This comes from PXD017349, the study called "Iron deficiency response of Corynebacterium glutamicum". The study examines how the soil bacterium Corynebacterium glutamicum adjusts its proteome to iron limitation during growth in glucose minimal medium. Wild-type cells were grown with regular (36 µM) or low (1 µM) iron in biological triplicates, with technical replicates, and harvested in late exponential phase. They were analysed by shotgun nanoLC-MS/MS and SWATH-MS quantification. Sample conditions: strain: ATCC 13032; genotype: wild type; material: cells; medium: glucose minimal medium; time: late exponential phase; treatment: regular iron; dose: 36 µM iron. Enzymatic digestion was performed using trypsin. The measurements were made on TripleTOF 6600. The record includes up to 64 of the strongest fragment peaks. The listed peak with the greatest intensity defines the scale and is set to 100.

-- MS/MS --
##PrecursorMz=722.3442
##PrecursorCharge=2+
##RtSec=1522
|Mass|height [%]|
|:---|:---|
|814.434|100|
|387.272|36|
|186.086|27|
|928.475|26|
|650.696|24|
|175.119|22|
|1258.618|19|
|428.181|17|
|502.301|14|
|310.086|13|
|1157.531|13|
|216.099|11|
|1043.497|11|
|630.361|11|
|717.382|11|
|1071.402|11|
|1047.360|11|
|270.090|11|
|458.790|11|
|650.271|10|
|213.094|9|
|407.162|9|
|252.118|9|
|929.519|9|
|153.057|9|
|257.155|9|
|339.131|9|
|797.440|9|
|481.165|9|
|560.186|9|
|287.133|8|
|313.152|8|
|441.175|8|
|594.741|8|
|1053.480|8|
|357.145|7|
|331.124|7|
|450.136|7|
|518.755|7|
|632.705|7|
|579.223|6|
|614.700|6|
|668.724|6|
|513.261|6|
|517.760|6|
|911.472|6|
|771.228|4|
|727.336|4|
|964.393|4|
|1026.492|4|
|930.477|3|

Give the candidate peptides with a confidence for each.
1. GQTNDNPSQDLVR, 0.99

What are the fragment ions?
y_7	814.434
y_3	387.272
b_2	186.086
y_8	928.475
y_1	175.119
y_11	1258.618
y_4	502.301
y_10	1157.531
y_9	1043.497
y_5	630.361
y_6	717.382
y_2-17	257.155
b_3	287.133
internal-TND	331.124
y_9-18^2+	513.261
y_8-17	911.472
y_9-17	1026.492